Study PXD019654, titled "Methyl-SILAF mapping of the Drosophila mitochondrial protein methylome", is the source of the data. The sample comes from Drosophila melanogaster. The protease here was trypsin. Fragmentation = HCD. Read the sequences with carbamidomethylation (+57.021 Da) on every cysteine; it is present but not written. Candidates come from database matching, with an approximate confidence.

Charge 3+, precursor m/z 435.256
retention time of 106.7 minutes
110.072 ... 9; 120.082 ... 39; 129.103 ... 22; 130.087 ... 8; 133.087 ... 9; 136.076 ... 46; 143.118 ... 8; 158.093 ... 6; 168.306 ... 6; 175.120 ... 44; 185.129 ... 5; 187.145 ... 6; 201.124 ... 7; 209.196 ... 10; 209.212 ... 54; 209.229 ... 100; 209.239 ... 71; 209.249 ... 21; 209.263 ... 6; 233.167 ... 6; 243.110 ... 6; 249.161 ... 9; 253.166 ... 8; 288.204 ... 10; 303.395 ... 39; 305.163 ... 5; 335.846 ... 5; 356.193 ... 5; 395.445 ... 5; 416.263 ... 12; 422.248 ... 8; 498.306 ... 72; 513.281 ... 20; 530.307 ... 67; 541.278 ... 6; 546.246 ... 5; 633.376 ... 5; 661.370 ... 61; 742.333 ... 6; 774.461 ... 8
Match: LRLDYLNQLR, 99%
Elemental formula: C58H98N18O16
Monoisotopic mass: 1302.7408 Da
Backbone bonds with an ion: 6 of 9
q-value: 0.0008
From protein: Transcription termination factor 5, mitochondrial (mTerf5, Q9VEB4)
Residues: 363-372
Organism: Drosophila melanogaster
Measured neutral mass: 1302.746 Da
Ions assigned: y1 175.12 | y2 288.20 | y3 416.26 | y4 530.31 | b4 498.31 | b5 661.37 | b6 774.46 | y1-NH3 158.09 | y4-NH3 513.28 | b2-NH3 253.17 | a5 633.38 | int NQ 243.11 | int LNQ 356.19 | Y immonium 136.08